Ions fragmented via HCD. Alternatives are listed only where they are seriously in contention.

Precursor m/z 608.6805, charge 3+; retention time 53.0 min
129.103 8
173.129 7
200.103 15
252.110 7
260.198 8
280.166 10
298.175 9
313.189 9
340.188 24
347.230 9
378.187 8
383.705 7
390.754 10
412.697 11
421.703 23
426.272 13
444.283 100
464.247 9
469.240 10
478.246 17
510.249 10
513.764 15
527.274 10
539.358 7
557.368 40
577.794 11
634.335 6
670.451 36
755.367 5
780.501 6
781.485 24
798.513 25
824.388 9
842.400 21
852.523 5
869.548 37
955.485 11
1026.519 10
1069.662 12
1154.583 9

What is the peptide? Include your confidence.
1) KFHNPMSIAQILPSLK	confident, 99%

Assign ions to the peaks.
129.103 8 y(1)-H2O
173.129 7 n/a
200.103 15 int(AQ)
252.110 7 int(HN)
260.198 8 y(2)
280.166 10 int(LPS-H2O)
298.175 9 int(LPS)
313.189 9 int(IAQ)
340.188 24 n/a
347.230 9 y(3)
378.187 8 b(6)²⁺
383.705 7 n/a
390.754 10 y(7)-H2O²⁺
412.697 11 b(7)-H2O²⁺
421.703 23 b(7)²⁺
426.272 13 y(4)-H2O
444.283 100 y(4)
464.247 9 n/a
469.240 10 b(8)-H2O²⁺
478.246 17 b(8)²⁺
510.249 10 b(4)-NH3
513.764 15 b(9)²⁺
527.274 10 b(4)
539.358 7 y(5)-H2O
557.368 40 y(5)
577.794 11 b(10)²⁺
634.335 6 b(11)²⁺
670.451 36 y(6)
755.367 5 b(6)
780.501 6 y(7)-H2O
781.485 24 y(7)-NH3
798.513 25 y(7)
824.388 9 b(7)-H2O
842.400 21 b(7)
852.523 5 y(8)-NH3
869.548 37 y(8)
955.485 11 b(8)
1026.519 10 b(9)
1069.662 12 y(10)
1154.583 9 b(10)

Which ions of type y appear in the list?
y2, y3, y4, y5, y6, y7, y8 and y10.

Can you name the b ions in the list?
b4, b6, b7, b8, b9, b10 and b11.

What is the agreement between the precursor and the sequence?
The computed m/z is 608.6782; the error is therefore +3.8 ppm.